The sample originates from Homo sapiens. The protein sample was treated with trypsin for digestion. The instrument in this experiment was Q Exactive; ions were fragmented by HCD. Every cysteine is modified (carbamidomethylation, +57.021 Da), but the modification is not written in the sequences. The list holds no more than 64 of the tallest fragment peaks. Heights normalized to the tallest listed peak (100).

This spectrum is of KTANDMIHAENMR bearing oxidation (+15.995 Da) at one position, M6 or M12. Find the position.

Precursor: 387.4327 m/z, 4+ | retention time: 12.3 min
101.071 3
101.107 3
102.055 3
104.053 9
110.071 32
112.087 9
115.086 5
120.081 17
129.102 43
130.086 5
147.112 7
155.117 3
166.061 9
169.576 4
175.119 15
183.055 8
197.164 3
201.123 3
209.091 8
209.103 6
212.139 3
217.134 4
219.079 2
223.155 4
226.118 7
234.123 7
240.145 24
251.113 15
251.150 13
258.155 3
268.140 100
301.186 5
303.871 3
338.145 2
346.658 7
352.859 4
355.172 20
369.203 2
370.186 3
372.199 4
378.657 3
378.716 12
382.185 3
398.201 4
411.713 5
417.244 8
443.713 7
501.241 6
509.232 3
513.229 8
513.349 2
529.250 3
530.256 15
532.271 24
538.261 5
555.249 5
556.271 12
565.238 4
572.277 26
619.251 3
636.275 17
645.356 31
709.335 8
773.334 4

Assigned site M12: KTANDMIHAENM(+15.99)R. A fit to y7^2 at 443.713, y5 at 636.275 and y6 at 773.334 is obtained with M12 and not with M6.

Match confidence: 0.99
Assigned peaks: 110.071 imm H, 572.277 y5-64, 636.275 y5, 530.256 b5, 175.119 y1, 104.053 imm M, 112.087 imm R-17, 709.335 y6-64, 513.229 b5-17, 443.713 y7^2, 501.241 y4-64, 301.186 b3, 411.713 y7-64^2, 372.199 y3-64, 773.334 y6, 398.201 b4-17, 565.238 y4, 101.107 a1, 102.055 imm E, 619.251 y5-17, 378.657 y6-17^2, 212.139 b2-18, 258.155 y2-64, 509.232 y8^2, 338.145 HAE internal